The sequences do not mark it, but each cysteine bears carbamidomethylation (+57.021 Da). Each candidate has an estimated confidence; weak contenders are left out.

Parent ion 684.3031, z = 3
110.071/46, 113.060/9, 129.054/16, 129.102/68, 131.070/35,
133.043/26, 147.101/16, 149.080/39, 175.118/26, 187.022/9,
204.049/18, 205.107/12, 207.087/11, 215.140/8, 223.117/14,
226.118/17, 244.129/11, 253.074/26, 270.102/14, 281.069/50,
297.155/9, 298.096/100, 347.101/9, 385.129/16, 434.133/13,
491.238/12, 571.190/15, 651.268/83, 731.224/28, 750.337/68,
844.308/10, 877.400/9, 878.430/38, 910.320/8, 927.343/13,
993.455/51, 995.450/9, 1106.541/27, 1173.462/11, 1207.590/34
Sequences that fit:
* CHSGECITLDKVCNMAR 0.99
Mods: only the fixed ones; Formula: C80H135N27O28S4; Calculated mass: 2049.8853 Da; Precursor mass error: +1.1 ppm; Cleavages seen: 12 of 16; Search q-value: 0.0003; Protein match: Low-density lipoprotein receptor (LDLR, P01130)
Matched peaks:
mz,ion
110.071,immonium H
133.043,a1+
175.118,y1+
215.140,int(IT)
244.129,int(DK)
270.102,a2+
298.096,b2+
347.101,int(GEC)
385.129,b3+
434.133,int(SGEC)
491.238,y4+
571.190,b5+
651.268,y5+
731.224,b6+
750.337,y6+
844.308,b7+
877.400,y15++
878.430,y7+
927.343,b8-H2O+
993.455,y8+
1106.541,y9+
1173.462,b10+
1207.590,y10+

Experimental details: The sample comes from Homo sapiens. The sample: material: cultured cells incubated with human plasma; treatment: human plasma and biotin (TurboID proximity labeling); extract: streptavidin pull-down of biotinylated proteins. Digest: trypsin. The fragmentation method was HCD, and the measurements were made on Q Exactive.